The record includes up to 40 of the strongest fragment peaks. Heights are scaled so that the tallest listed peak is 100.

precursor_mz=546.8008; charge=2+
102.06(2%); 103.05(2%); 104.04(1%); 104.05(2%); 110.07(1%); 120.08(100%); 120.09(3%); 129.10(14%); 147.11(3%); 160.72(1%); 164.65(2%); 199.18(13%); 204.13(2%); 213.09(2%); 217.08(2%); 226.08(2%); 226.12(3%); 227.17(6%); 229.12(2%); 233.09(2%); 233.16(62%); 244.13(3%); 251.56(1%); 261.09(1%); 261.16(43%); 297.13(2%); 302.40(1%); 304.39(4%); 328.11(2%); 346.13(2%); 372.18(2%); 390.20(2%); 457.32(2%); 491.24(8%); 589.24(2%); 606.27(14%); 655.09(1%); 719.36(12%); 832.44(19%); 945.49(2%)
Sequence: FLLIDTENK, high
Mods: none; Monoisotopic mass: 1091.5863 Da; Precursor mass error: +0.7 ppm; Matched intensity: 88%; Bonds covered: 7 of 8; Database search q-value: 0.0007; From protein: Mg-protoporphyrin IX chelatase (PCOR1329_LOCUS75905, A0ABN9XE13); Protein positions: 645-653; Observed mass: 1091.587 Da
Matched peaks:
102.06(2%) = immonium E; 103.05(2%) = unassigned; 104.04(1%) = unassigned; 104.05(2%) = unassigned; 110.07(1%) = unassigned; 120.08(100%) = immonium F; 120.09(3%) = unassigned; 129.10(14%) = y1-H2O; 147.11(3%) = y1; 160.72(1%) = unassigned; 164.65(2%) = unassigned; 199.18(13%) = internal LL-CO; 204.13(2%) = unassigned; 213.09(2%) = unassigned; 217.08(2%) = internal DT; 226.08(2%) = unassigned; 226.12(3%) = unassigned; 227.17(6%) = internal LL; 229.12(2%) = internal ID; 233.09(2%) = unassigned; 233.16(62%) = a2; 244.13(3%) = y2-NH3; 251.56(1%) = unassigned; 261.09(1%) = unassigned; 261.16(43%) = b2; 297.13(2%) = unassigned; 302.40(1%) = unassigned; 304.39(4%) = unassigned; 328.11(2%) = unassigned; 346.13(2%) = unassigned; 372.18(2%) = y3-H2O; 390.20(2%) = y3; 457.32(2%) = unassigned; 491.24(8%) = y4; 589.24(2%) = y5-NH3; 606.27(14%) = y5; 655.09(1%) = unassigned; 719.36(12%) = y6; 832.44(19%) = b7; 945.49(2%) = unassigned

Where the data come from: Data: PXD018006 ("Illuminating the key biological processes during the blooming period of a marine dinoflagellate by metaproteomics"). This one is from Prorocentrum donghaiense. The protease used was trypsin. Acquisition: HCD on Q Exactive HF.